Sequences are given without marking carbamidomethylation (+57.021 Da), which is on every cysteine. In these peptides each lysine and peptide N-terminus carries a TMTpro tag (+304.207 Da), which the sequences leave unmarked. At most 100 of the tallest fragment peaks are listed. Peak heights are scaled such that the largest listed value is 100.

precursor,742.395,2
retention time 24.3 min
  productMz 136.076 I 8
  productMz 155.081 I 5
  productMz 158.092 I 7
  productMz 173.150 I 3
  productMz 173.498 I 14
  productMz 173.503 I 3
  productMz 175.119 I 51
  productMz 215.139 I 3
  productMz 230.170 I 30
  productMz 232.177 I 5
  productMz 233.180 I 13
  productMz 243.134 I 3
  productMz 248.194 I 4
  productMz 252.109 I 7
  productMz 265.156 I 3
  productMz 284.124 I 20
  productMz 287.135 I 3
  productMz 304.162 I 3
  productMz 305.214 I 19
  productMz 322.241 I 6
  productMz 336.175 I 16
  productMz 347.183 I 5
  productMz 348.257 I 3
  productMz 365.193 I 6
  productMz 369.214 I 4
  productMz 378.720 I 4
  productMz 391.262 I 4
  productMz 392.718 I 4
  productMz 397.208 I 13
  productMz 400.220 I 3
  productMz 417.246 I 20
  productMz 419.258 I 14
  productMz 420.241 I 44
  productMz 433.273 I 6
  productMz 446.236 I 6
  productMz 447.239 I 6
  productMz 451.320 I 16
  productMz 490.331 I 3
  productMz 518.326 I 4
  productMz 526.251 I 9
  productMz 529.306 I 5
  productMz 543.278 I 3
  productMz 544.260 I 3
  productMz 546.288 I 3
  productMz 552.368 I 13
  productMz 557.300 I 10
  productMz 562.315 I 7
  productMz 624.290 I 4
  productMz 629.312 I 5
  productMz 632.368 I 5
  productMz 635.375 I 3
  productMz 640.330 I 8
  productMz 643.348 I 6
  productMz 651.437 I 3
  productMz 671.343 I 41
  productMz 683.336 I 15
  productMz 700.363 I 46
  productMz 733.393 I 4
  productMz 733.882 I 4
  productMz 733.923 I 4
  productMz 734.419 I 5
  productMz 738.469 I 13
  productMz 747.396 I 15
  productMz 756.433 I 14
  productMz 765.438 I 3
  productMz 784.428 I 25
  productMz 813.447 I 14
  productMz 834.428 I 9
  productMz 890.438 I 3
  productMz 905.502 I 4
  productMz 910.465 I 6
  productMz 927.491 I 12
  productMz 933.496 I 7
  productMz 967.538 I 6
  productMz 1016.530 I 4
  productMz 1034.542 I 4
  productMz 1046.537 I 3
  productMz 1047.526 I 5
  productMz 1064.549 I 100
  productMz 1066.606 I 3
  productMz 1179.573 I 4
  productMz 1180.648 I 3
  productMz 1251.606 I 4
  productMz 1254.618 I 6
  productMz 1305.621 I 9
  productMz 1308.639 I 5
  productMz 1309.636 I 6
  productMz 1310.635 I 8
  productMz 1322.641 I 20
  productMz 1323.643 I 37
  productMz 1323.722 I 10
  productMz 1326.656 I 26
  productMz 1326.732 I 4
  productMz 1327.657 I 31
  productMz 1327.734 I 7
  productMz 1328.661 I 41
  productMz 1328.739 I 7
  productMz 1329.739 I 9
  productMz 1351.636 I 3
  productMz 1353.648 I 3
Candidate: DHNIPGELER (high, 99%)
Modifications: only the fixed ones | Molecular formula: C57[13C]7H103N17[15N]2O21 | Monoisotopic mass: 1482.7751 Da | Intensity explained: 47% | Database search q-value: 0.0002 | Precursor neutral mass: 1482.775 Da
What each peak is: 1064.55 y9, 175.12 y1, 700.36 y6, 420.24 b1, 671.34 b3, 784.43 b4, 284.12 int(PGE), 417.25 y3, 305.21 tag ion, 683.34 y6-NH3, 813.45 y7, 756.43 a4, 397.21 int(IPGE), 927.49 y8, 557.30 b2, 526.25 int(PGELE), 158.09 y1-NH3, 643.35 a3, 365.19 int(HNI), 910.47 y8-NH3, 529.31 a2, 1047.53 y9-NH3, 733.88 precursor-NH3(2+), 733.39 precursor-H2O(2+), 287.14 y2-NH3, 546.29 y4, 1046.54 y9-H2O, 304.16 y2, 400.22 y3-NH3

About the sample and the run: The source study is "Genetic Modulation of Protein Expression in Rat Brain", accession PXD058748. Origin (species): Rattus norvegicus. Sample conditions: material: whole brain. Proteins were digested with trypsin. Tandem mass spectra were obtained on Orbitrap Fusion by means of HCD fragmentation.